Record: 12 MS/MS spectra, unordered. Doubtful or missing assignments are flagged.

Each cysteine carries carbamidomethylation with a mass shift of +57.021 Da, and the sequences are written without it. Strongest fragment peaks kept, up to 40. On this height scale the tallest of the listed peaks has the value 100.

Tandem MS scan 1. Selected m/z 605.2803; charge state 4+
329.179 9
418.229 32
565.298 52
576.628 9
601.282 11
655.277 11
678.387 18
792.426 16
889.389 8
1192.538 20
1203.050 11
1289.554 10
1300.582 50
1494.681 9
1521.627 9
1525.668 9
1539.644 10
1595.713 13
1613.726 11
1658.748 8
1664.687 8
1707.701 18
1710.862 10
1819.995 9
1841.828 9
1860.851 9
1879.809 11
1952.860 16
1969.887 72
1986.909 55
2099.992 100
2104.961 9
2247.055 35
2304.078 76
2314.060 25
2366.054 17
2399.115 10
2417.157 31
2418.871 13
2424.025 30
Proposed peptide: no peptide assigned

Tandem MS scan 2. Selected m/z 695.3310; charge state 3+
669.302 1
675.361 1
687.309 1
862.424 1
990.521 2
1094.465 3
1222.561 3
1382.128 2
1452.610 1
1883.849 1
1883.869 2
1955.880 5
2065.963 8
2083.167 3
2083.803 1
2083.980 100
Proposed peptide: SIQEIQELDKDDESLRK, carrying a calcium ion in place of two protons (+37.947 Da) at an undetermined site
Confidence: 0.40
Also possible: something unlisted [0.60]
Explained peaks: 2083.980 prec+, 1222.561 b10+, 1094.465 b9+, 990.521 y8+, 1883.869 y15+, 669.302 b11++, 1452.610 b12+, 862.424 y7+

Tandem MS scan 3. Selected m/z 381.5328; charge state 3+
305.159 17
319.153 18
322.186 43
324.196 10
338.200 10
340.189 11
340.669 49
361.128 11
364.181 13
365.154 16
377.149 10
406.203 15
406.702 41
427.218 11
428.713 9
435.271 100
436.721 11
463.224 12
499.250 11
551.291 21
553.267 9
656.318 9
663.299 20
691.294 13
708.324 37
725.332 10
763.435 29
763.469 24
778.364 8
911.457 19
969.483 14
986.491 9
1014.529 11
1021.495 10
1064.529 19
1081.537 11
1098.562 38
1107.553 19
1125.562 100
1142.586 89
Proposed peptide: unidentified

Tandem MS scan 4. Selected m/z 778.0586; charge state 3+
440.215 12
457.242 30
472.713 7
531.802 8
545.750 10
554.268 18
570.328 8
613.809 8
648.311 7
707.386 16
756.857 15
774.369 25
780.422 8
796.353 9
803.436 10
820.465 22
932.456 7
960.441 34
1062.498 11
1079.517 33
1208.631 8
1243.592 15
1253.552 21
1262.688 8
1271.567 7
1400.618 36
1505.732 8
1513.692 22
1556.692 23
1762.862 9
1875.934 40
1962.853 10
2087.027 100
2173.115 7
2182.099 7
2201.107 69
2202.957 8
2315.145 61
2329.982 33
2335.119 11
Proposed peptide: FNKEQQNAFYEILHLPNLN
Confidence: 0.90
Modified residues: none; Share of listed intensity explained: 47%; Cleavages seen: 8 of 18; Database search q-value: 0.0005; Source protein: Immunoglobulin G-binding protein A (spa, P38507)
Explained peaks: 2087.027 b17+, 1875.934 b15+, 960.441 b8+, 457.242 y4+, 820.465 y7+, 1253.552 b10-NH3+, 554.268 b9++, 707.386 y6+, 756.857 b12++, 440.215 y4-NH3+, 545.750 b9-NH3++, 803.436 y7-NH3+, 1762.862 b14+, 1208.631 y10-NH3+, 570.328 y5+, 531.802 y9++, 2182.099 b18-H2O+, 932.456 a8+

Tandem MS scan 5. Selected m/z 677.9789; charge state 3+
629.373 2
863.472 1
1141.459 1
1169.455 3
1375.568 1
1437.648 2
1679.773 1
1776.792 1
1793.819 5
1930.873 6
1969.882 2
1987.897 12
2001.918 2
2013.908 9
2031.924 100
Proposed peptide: THNLEPYFESFINNLR, carrying a calcium ion in place of two protons (+37.947 Da) at an undetermined site
Confidence: 0.40
Also possible: something unlisted [0.60]
Explained peaks: 2031.924 prec+, 1930.873 y15+, 1793.819 y14+, 1169.455 b9+, 1437.648 y11+, 629.373 y5+, 1679.773 y13+, 863.472 y7+, 1776.792 y14-NH3+, 1141.459 a9+

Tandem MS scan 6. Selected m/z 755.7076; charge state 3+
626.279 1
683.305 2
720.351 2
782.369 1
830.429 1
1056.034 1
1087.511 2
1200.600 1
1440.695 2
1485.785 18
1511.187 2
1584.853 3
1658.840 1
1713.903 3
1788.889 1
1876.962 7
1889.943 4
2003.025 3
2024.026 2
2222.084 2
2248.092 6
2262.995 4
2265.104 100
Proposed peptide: MMITSQDVLHSWAVPTLGLK plus a calcium ion in place of two protons (+37.947 Da), site not determined
Confidence: 0.40
Also possible: something unlisted [0.60]
Explained peaks: 2265.104 prec+, 1889.943 y17+, 2003.025 y18+, 1788.889 y16+

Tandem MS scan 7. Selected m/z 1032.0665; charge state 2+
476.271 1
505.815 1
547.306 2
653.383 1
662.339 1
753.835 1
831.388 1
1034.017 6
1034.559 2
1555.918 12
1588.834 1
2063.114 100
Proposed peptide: SFASDPILYRPVAVALDTK
Confidence: 0.60
Also possible: something unlisted [0.40]
Explained peaks: 2063.114 prec+, 1555.918 y14+, 547.306 y5+, 476.271 y4+

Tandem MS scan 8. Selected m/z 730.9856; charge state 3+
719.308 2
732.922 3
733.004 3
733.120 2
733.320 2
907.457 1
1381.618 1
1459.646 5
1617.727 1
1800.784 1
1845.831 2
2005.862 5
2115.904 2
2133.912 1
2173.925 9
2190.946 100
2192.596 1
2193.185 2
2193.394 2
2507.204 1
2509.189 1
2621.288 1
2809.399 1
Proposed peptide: GQCDLELINVCNENSLFK and a calcium ion in place of two protons (+37.947 Da), position not fixed by the fragments
Confidence: 0.40
Also possible: something unlisted [0.60]
Explained peaks: 2190.946 prec+, 2005.862 y16+, 1845.831 y15+, 2115.904 y17-H2O+, 2133.912 y17+, 1617.727 y13+

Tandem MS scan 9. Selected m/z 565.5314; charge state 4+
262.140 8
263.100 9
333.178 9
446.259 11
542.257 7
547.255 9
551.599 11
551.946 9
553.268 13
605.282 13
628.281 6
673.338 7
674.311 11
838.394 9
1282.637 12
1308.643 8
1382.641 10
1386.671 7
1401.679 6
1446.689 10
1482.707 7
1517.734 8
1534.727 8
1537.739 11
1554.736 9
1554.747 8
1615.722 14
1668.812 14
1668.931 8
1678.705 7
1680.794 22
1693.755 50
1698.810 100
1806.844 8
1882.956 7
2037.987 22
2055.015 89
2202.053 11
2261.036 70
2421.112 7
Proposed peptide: no peptide assigned

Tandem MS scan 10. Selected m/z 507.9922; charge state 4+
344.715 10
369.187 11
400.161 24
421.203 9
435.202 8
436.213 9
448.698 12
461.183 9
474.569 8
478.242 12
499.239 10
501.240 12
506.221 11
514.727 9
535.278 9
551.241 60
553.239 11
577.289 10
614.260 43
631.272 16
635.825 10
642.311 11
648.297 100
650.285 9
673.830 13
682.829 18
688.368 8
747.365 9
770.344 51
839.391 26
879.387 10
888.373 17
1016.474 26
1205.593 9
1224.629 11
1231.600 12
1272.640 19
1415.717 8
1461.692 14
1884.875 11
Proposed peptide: DFHVDEQTT(-h2o)VKVPMMNR
Confidence: 0.15
Also possible: DFHVDEQT(-h2o)TVKVPMMNR [0.15]; DFHVDE(-h2o)QTTVKVPMMNR [0.10]; something unlisted [0.60]
The doubt is over which residue is modified.
Explained peaks, assuming the first: 648.297 y5+, 551.241 y4+, 614.260 b5+, 400.161 b3+, 682.829 b12-NH3++, 631.272 y5-NH3+, 1461.692 b13-NH3+, 747.365 y6+, 1415.717 y12+

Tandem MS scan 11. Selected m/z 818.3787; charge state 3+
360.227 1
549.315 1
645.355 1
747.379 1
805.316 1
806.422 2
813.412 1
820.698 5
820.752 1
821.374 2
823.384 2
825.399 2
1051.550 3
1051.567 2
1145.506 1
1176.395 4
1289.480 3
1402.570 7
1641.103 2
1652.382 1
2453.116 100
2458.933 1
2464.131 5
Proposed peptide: VFIMDNCEELIPEYLNFIR with a calcium ion in place of two protons (+37.947 Da); the site is not settled
Confidence: 0.40
Also possible: something unlisted [0.60]
Explained peaks: 2453.116 prec+, 1402.570 b11+, 1176.395 b9+, 1051.550 y8+, 1289.480 b10+, 549.315 y4+, 360.227 b3+

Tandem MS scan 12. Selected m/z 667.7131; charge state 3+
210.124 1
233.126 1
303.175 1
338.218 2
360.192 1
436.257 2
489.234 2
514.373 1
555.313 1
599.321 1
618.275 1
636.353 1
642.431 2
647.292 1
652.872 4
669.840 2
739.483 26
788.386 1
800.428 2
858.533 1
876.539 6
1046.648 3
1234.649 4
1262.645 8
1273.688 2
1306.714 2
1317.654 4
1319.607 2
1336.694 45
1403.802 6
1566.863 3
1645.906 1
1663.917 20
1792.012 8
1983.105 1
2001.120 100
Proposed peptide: not identified

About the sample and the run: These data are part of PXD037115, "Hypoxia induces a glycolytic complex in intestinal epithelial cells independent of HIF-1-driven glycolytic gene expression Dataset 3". Organism: Homo sapiens. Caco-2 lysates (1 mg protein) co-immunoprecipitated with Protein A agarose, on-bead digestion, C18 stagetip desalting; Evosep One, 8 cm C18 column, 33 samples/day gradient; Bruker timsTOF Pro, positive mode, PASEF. Peptides were generated by digestion with trypsin. Fragments with a clear isotope pattern were recalculated as singly charged ions.